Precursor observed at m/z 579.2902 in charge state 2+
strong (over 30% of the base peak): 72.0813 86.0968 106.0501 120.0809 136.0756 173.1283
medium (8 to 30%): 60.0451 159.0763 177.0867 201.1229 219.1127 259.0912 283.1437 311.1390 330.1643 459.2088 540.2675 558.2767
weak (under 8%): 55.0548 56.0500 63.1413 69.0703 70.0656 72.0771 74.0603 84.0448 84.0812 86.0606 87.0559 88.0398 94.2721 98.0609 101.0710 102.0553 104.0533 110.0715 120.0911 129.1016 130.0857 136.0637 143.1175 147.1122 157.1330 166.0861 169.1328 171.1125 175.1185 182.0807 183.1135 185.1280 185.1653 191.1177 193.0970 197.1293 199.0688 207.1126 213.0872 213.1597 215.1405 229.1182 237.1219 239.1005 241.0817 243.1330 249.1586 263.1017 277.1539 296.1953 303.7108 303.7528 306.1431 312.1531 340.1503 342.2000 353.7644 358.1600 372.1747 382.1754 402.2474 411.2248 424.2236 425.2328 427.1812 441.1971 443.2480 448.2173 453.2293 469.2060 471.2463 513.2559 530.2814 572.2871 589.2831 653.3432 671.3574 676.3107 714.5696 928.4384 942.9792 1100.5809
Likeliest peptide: SLEEVIYFAS
Assignment confidence: high, 99%
Modifications: none; Share of listed intensity explained: 80%; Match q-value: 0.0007; Protein: DNA-directed RNA polymerase subunit beta' (rpoC, A0A3F3H2A3); Termini: one end was not made by the enzyme
Matched peaks:
imm F 120.0809
imm L/I 86.0968
a2 173.1283
imm V 72.0813
y1 106.0501
imm Y 136.0756
y2 177.0867
b2 201.1229
int. YF-CO 283.1437
y2-H2O 159.0763
a1 60.0451
int. YF 311.1390
int. FA 219.1127
b4 459.2088
b3 330.1643
int. EE 259.0912
b5 558.2767
b5-H2O 540.2675
int. EEV 358.1600
int. FA-CO 191.1177
int. IY 277.1539
y3-H2O 306.1431
imm E-H2O 84.0448
b4-H2O 441.1971
imm E 102.0553
b6 671.3574
int. IY-CO 249.1586
b3-H2O 312.1531
a5 530.2814
int. YFA 382.1754
int. EEV-H2O 340.1503
y1-H2O 88.0398
int. EV 229.1182
int. LE 243.1330
int. IYF 424.2236
int. VI-CO 185.1653
int. LEEV 471.2463
b2-H2O 183.1135
int. LEE 372.1747
int. VI 213.1597
int. EE-H2O 241.0817
int. LE-CO 215.1405
y4-H2O 469.2060
b6-H2O 653.3432
int. EVI 342.2000

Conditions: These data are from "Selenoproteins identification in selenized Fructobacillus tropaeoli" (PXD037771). Sample origin: Fructobacillus tropaeoli. Recorded for this sample: strain: CRL 2034; material: cell-free extract; medium: MRSf; time: 24 h growth; extract: size-exclusion chromatography selenium peak fraction, trypsin digest. The protease here was trypsin. Acquisition details: instrument Q Exactive HF, fragmentation HCD.